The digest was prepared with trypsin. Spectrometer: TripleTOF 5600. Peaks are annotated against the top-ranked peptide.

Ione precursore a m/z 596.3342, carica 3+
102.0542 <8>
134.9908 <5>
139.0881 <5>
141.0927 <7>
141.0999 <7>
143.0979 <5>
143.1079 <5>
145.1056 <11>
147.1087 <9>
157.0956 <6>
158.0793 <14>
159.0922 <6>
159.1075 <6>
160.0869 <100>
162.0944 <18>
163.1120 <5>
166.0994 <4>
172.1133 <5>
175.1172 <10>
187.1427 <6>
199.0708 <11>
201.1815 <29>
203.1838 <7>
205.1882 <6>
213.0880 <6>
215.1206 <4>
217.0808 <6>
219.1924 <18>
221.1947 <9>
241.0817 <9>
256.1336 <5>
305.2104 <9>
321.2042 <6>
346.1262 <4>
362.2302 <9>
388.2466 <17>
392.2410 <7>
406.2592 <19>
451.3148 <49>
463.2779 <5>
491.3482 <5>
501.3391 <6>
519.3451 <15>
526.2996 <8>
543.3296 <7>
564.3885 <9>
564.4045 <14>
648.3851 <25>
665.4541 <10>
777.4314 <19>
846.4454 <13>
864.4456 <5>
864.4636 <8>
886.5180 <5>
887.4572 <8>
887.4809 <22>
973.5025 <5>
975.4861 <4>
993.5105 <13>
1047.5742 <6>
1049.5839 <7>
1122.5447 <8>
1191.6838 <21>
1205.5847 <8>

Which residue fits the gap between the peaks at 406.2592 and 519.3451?
gap=113.0859; residue=leucine or isoleucine (L/I); residue mass=113.0841

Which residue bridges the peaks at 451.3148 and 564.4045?
The peaks are 113.0897 apart, matching leucine or isoleucine (L/I) with residue mass 113.0841.

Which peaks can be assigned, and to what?
y_1 +K[+304.2054] 451.3148, y_2 +L 564.4045, y_3 +T 665.4541, b_1 +[+304.2054]-T 406.2592, b_2 +I 519.3451, b_3 +E 648.3851, b_4 +E 777.4314, b_5 +S 864.4636, b_6 +E 993.5105, b_7 +E 1122.5447, b_2-18 501.3391, b_5-18 846.4454, b_6-18 975.4861, b_8-18 1205.5847, a_2 491.3482, int EES 346.1262, Imm-E 102.0542, intact tag 305.2104

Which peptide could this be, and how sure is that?
* [+304.2054]-TIEESEETLK[+304.2054] - high, 99%

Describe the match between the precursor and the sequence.
That is an error of -0.8 ppm, since the calculated m/z is 596.3347.

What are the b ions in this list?
b1, b2, b3, b4, b5, b6 and b7.